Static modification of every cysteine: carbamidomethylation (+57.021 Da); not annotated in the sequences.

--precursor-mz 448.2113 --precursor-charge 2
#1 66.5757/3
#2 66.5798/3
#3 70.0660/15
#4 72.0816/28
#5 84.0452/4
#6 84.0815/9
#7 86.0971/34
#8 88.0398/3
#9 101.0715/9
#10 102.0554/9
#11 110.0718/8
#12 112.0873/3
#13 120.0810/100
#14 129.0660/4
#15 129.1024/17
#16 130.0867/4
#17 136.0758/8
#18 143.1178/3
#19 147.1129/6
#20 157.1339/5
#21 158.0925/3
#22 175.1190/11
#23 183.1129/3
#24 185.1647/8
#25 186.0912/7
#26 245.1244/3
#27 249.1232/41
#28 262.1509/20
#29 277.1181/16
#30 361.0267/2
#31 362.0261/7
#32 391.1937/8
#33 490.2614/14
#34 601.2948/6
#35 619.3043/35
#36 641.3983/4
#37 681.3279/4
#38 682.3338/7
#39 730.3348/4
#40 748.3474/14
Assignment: FEEVESR
Posterior probability: 0.99
Chemical formula: C38H58N10O15 | Theoretical neutral mass: 894.4083 Da | Mass error: -0.3 ppm | Matched intensity: 65% | Bond coverage: 6 of 6 | Source protein: Serpin (Serine proteinase inhibitor) family protein (MXAN_4276, Q1D4H2) | Species: Myxococcus xanthus | Observed mass: 894.408 Da | Order taken from the database: none
Labelled peaks:
72.08,imm. V
84.05,imm. E-H2O
102.06,imm. E
112.09,imm. R-NH3
120.08,imm. F
158.09,y1-NH3
175.12,y1
245.12,y2-NH3
249.12,a2
262.15,y2
277.12,b2
391.19,y3
490.26,y4
601.29,y5-H2O
619.30,y5
730.33,y6-H2O
748.35,y6

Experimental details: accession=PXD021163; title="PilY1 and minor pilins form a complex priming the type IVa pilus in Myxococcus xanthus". organism=Myxococcus xanthus DK 1622. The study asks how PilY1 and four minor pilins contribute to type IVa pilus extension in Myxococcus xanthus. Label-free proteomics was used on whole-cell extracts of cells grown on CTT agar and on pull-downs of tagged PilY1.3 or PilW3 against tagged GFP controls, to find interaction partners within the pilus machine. Sample conditions: strain: DK1622 derivative. The digesting enzyme was trypsin. Acquisition instrument: Q Exactive.